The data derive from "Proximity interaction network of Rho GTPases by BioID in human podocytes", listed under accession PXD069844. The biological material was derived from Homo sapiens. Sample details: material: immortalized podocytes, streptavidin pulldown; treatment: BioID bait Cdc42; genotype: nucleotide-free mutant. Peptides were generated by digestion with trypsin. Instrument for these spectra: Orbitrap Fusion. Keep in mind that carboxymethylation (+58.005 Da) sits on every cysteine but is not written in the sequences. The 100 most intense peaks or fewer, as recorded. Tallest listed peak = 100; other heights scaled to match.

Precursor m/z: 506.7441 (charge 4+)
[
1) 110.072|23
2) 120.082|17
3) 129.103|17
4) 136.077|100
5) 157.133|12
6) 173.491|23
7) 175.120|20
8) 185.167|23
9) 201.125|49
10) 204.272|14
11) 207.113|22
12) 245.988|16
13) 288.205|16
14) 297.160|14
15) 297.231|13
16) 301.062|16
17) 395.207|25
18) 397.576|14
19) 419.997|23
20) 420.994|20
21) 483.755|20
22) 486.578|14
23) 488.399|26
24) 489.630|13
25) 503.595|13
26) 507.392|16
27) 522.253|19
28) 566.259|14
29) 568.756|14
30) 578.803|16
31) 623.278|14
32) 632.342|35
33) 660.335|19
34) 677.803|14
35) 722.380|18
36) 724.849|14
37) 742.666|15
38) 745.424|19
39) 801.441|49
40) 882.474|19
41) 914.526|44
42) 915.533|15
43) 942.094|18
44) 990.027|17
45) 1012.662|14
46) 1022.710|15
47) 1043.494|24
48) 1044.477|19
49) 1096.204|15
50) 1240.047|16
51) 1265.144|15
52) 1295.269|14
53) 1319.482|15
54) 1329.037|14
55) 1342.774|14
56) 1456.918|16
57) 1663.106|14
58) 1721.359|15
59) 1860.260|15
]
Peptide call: QNVAYEYLCHLEEAKR
Confidence: confident
Molecular formula: C88H134N24O29S | Calculated monoisotopic mass: 2022.9469 Da | Intensity explained: 28% | Bond coverage: 8 of 15 | Source protein: Ras GTPase-activating-like protein IQGAP1 (IQGAP1, P46940) | Location: 37-52 | Observed mass: 2022.947 Da | Residues whose order the peaks leave open: Q1-Y5, E12-K15
Peaks accounted for: 175.120 = y1+ | 632.342 = y5+ | 745.424 = y6+ | 882.474 = y7+ | 1043.494 = y8+ | 522.253 = y8++ | 578.803 = y9++ | 660.335 = y10++ | 724.849 = y11++ | 395.207 = b4-H2O+ | 110.072 = Imm-H | 136.077 = Imm-Y